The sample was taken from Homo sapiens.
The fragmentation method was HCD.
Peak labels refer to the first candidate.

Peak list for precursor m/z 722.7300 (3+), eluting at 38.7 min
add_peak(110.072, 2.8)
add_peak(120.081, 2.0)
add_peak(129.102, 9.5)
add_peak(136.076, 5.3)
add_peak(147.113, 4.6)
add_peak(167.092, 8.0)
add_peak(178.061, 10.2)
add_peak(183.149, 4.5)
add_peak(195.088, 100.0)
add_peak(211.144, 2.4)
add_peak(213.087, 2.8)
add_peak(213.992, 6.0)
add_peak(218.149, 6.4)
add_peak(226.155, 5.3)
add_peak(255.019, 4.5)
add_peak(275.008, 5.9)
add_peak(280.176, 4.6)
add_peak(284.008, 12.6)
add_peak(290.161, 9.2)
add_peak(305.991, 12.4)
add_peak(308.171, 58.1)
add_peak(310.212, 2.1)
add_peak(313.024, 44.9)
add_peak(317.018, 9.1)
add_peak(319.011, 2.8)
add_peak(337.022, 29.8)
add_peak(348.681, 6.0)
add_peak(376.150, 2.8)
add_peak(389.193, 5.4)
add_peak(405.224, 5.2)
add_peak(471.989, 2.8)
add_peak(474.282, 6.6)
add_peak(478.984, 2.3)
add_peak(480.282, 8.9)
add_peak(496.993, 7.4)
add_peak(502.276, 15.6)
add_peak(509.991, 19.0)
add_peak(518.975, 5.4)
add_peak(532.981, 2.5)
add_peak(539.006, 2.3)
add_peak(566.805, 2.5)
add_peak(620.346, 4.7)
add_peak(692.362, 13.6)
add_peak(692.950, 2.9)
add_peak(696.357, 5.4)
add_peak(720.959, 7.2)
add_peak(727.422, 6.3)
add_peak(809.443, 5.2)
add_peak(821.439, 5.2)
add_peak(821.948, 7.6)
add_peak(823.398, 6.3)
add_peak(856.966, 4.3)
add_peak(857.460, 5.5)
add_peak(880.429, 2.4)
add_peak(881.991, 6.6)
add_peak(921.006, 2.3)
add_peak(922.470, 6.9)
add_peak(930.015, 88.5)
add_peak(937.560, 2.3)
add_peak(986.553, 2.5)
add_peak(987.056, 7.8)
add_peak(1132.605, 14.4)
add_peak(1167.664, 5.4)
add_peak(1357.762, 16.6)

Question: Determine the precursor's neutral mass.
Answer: Computed: 2165.168 Da. Method: (m/z − 1.00728) × 3.

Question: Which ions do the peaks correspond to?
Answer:
195.088	b2
930.015	y17 2+
308.171	b3
1357.762	y12
502.276	b5
1132.605	y10
692.362	y6
129.102	y1-H2O
290.161	b3-H2O
480.282	y4
167.092	a2
922.470	y8
474.282	a5
218.149	y2
823.398	y7
348.681	b7 2+
389.193	internal PPGH
696.357	b7
136.076	imm Y
226.155	internal PK
809.443	b8
405.224	b4
620.346	y17 3+
280.176	a3
147.113	y1
183.149	internal IP-CO
213.087	internal PD
376.150	internal PDY
110.072	imm H
566.805	y10 2+
986.553	y18 2+
211.144	internal IP
921.006	y17-H2O 2+
310.212	internal PIV

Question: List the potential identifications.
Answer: GHIPPGHIPKPIVMPDYVAK - probable, 90%